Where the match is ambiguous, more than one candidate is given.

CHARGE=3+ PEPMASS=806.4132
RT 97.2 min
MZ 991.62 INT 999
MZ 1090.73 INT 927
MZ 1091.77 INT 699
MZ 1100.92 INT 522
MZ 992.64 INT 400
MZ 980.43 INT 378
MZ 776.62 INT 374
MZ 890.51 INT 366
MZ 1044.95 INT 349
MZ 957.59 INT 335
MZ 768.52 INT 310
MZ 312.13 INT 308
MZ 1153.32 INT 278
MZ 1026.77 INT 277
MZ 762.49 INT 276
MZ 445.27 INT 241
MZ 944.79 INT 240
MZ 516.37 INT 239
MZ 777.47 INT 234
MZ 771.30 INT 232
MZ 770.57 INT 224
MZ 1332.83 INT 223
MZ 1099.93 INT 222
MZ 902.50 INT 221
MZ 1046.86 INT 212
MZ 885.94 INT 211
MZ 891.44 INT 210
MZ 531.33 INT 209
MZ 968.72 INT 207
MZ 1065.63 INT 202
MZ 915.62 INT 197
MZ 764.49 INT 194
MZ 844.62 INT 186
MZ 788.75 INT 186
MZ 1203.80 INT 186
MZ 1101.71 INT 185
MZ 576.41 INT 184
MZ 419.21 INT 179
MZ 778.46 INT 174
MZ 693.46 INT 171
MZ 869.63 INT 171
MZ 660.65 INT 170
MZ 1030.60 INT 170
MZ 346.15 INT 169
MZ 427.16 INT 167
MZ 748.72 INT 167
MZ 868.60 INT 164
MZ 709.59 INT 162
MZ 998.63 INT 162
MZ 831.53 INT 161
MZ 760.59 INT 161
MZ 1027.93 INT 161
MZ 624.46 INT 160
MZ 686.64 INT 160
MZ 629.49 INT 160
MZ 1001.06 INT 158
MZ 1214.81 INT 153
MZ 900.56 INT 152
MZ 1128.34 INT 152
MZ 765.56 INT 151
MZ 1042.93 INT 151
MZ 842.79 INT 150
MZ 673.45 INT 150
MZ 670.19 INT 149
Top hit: ISEEADAKLKEIVTNFLAGFEA + a sodium ion in place of a proton (+21.982 Da) (site open)
Reliability: high
Runners-up: none
Observed mass: 2416.218 Da
Assigned peaks:
y4 445.27
y5 516.37
y6 629.49
b14²⁺ 764.49
y7 776.62
y7 M+1 777.47
y15-H2O²⁺ 842.79
b8 844.62
y8 890.51
y8 M+1 891.44
y17²⁺ 944.79
b9 957.59
y18²⁺ 980.43
y9 991.62
y9 M+1 992.64
y19²⁺ 1044.95
y10 1090.73
y10 M+1 1091.77
y11 1203.80
b11 1214.81
y12 1332.83

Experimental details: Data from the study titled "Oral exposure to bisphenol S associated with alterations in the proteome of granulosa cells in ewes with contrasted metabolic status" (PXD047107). Taxonomy: Ovis aries. Sample conditions: strain: Ile-de-France; material: granulosa cells from preovulatory follicles; fraction: gel band 3. The peptides result from digestion with trypsin. The instrument used was LTQ Orbitrap Velos. Low-resolution MS/MS; allow 0.5 m/z on fragment masses.